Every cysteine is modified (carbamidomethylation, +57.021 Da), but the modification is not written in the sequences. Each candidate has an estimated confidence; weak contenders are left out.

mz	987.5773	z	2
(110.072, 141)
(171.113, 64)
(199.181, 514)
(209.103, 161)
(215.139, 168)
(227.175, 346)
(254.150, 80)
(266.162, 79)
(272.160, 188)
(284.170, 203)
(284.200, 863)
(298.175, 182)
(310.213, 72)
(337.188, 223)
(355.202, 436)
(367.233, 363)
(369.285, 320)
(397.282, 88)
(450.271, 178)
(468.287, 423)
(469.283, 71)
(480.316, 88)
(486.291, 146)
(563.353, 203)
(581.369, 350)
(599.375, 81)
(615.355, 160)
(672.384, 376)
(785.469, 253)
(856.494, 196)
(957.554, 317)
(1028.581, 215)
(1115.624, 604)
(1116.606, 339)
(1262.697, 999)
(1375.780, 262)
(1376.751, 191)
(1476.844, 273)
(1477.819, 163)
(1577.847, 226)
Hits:
1. LIGLTTIFSATALGFLAHK (prob. 99%)
Monoisotopic mass: 1973.1350 Da
Mass error: +2.6 ppm
Bonds covered: 15 of 18
Species: Homo sapiens
Annotated peaks: 110.072 (imm. H), 171.113 (internal-IG), 199.181 (a2), 209.103 (internal-AH), 215.139 (internal-LT), 227.175 (b2), 254.150 (internal-GLT-H2O), 266.162 (y2-H2O), 272.160 (internal-GLT), 284.170 (y2), 284.200 (b3), 369.285 (a4), 397.282 (b4), 468.287 (y4), 480.316 (b5-H2O), 581.369 (b6-H2O), 599.375 (b6), 615.355 (y5), 672.384 (y6), 785.469 (y7), 856.494 (y8), 957.554 (y9), 1028.581 (y10), 1115.624 (y11), 1262.697 (y12), 1375.780 (y13), 1476.844 (y14), 1577.847 (y15)

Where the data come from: Sampled organism(s): Homo sapiens. The sample: run type: fraction series; material: kidney cortex biopsy, pooled; fraction: gel slice 12. Proteins were proteolysed with trypsin. Source instrument: Q Exactive HF.